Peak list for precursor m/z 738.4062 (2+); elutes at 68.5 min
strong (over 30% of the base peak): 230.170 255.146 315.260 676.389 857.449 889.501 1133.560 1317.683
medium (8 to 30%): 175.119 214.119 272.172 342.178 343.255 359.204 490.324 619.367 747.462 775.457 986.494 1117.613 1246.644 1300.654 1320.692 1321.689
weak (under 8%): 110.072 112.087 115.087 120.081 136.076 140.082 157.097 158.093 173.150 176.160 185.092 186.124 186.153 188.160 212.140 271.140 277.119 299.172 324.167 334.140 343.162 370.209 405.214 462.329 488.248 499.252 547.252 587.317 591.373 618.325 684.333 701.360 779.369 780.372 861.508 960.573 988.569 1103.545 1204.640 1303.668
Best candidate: [TMT6plex]-IFEGVNVESPR
Probability: 99%
Runners-up: nothing close
Modified residues: a TMT 6/10/11-plex tag on the N-terminus
Elemental formula: C63[13C]4H107N16[15N]O20
Error: -0.3 ppm
Share of listed intensity explained: 77%
Cleavages seen: 10 of 10
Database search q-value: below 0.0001
Peak assignments:
175.119: y1
272.172: y2
359.204: y3
488.248: y4
587.317: y5
701.360: y6
857.449: y8
986.494: y9
1133.560: y10
343.255: b1
490.324: b2
619.367: b3
676.389: b4
775.457: b5
889.501: b6
988.569: b7
1117.613: b8
1204.640: b9
158.093: y1-NH3
255.146: y2-NH3
342.178: y3-NH3
684.333: y6-NH3
315.260: a1
462.329: a2
591.373: a3
747.462: a5
861.508: a6
960.573: a7
157.097: int(GV)
185.092: int(SP)
186.124: int(VN-CO)
214.119: int(VN)
271.140: int(GVN)
277.119: int(FE)
334.140: int(FEG)
343.162: int(NVE)
370.209: int(GVNV)
112.087: imm. R-NH3
120.081: imm. F
230.170: tag ion

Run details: The sample was obtained from Drosophila melanogaster. EdU pulse (about 10 min) or thymidine chase (30 min), formaldehyde fixation, click biotinylation, streptavidin capture; trypsin digestion, TMT10plex labelling, MudPIT LC-MS/MS on Exploris 480 (embryos) or Q Exactive HF (S2 cells), Proteome Discoverer search results. Sample details: extract: iPOND streptavidin pull-down of EdU-labelled nascent chromatin; multiplexed conditions: EdU pulse and thymidine chase replicates. The digest was prepared with trypsin. Fragmentation = HCD.